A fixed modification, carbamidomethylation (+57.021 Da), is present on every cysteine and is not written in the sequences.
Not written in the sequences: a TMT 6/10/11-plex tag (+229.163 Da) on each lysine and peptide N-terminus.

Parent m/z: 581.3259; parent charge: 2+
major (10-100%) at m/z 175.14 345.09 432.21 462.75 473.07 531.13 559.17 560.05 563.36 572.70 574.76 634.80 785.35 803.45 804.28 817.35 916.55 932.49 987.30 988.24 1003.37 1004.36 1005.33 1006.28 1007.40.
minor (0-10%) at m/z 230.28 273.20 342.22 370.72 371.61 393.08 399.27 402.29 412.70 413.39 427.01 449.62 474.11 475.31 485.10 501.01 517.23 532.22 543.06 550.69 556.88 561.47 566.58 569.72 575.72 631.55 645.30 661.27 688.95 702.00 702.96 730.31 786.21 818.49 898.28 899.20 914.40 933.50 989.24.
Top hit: DSVNGTLAR
Estimated probability: 0.99
Modified residues: only the fixed ones
Elemental formula: C45[13C]4H85N14[15N]O17
Precursor mass error: +1.7 ppm
Share of listed intensity explained: 51%
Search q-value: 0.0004
From protein: IQ motif and SEC7 domain-containing protein 2 (Iqsec2, Q5DU25)
Location: 1104-1112
Marked peaks:
175.14 y1
342.22 y3-17
345.09 b1
432.21 b2
517.23 y5
531.13 b3
532.22 b3 iso1
572.70 precursor-18(2+)
645.30 b4
730.31 y7
785.35 b6-18
786.21 b6-18 iso1
803.45 b6
804.28 b6 iso1
817.35 y8
818.49 y8 iso1
898.28 b7-18
916.55 b7
987.30 b8
988.24 b8 iso1

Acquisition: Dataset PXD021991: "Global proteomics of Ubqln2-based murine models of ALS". The study covers Homo sapiens and Mus musculus. Experimental condition: material: hippocampus; tmt channels: Ubqln2 knockout and wild type littermates mixed; method: TMT10-plex SPS-MS3, Orbitrap Fusion; fraction: 9. Proteins were subjected to digestion with trypsin. Fragmented by CID. Fragments were measured at unit resolution, so match them within 0.5 m/z.